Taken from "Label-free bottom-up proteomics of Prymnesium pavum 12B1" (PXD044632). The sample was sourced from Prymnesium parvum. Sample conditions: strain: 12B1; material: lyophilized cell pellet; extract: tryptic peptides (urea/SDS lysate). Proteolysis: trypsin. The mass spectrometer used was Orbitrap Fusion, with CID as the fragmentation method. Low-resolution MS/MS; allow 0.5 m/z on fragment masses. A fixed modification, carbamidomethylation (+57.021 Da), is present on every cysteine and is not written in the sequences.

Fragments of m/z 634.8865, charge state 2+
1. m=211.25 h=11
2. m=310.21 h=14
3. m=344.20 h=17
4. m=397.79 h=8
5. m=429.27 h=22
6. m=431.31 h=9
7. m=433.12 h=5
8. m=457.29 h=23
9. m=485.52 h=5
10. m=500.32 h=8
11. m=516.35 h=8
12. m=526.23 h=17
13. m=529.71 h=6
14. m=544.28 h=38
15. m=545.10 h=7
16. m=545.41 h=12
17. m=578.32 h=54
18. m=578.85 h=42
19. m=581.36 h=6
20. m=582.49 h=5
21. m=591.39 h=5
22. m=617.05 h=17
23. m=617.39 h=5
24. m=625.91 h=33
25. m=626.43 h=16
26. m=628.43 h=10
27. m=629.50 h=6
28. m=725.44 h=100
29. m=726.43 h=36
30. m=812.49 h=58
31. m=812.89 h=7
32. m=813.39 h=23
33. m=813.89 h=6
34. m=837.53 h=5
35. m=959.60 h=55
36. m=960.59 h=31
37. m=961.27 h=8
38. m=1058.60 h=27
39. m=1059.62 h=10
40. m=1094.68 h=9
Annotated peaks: y4 = 500.32 | y6 +GA = 628.43 | y7 +P = 725.44 | y8 +S = 812.49 | y9 +F = 959.60 | y10 +V = 1058.60 | y10++ = 529.71 | y11++ +P = 578.32 | b2 +LP = 211.25 | b3 +V = 310.21 | b4 +F = 457.29 | b5 +S = 544.28 | b11 = 1094.68 | y8-H2O++ = 397.79 | b5-H2O = 526.23 | a4 = 429.27 | a5 = 516.35 | precursor-H2O++ = 625.91 | b5 isotope = 545.10 | y7 isotope = 726.43 | y9 isotope = 960.59 | y10 isotope = 1059.62
Likeliest peptide: LPVFSPGAILVR
Probability correct: 99%
Close rivals: -
Mods: none
Theoretical neutral mass: 1267.7652 Da
Cleavages seen: 8 of 11
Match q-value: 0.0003
From protein: Aspartate/glutamate/uridylate kinase domain-containing protein (AB1Y20_013915, A0AB34IEZ3)
Protein positions: 244-255
Species: Prymnesium parvum
Measured neutral mass: 1267.758 Da